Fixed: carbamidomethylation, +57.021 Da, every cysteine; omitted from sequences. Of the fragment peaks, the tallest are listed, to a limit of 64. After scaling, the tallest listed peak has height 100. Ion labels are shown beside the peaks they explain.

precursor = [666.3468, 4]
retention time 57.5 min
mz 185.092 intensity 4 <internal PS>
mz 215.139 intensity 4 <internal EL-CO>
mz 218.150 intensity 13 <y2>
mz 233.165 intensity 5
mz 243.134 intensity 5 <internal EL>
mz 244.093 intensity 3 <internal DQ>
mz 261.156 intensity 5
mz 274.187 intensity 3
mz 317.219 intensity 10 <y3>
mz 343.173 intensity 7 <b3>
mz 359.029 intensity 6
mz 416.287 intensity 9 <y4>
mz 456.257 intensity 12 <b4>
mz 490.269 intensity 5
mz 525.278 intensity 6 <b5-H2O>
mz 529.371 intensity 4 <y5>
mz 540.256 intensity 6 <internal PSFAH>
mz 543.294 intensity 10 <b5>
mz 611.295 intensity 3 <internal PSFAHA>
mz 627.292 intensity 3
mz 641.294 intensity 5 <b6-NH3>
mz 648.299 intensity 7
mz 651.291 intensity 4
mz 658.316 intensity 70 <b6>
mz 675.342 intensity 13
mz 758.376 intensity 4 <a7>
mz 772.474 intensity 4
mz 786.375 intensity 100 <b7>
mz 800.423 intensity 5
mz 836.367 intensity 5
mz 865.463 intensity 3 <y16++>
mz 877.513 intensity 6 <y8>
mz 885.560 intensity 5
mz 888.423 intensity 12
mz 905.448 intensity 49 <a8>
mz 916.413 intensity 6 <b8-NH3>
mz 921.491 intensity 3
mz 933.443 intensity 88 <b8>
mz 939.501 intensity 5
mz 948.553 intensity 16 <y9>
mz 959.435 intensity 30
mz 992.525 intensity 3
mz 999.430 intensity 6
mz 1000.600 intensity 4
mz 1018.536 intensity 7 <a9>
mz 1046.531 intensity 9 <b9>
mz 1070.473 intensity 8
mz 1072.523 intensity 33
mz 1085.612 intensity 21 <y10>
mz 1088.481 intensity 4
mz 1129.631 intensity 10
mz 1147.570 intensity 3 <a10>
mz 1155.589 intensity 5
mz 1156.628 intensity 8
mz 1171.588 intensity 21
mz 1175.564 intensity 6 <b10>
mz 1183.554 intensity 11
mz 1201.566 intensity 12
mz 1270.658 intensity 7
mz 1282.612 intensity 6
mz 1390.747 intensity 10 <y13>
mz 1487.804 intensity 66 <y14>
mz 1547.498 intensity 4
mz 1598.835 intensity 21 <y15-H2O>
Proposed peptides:
#1 RGELSDQFIEPSFAHANYAIVVAK, 0.99
Modified residues: none
Chemical formula: C121H184N32O36
Monoisotopic mass: 2661.3551 Da
Precursor mass error: +1.1 ppm
Explained intensity: 69%
Cleavages seen: 16 of 23
Observed mass: 2661.358 Da
Residues the ladder does not order: R1-E3, S12-A14, N17-A19, A23-K24

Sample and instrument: Conditions of this sample: organism: Treponema phagedenis; material: cell pellet. The protease used was trypsin. The mass spectrometer was Q Exactive.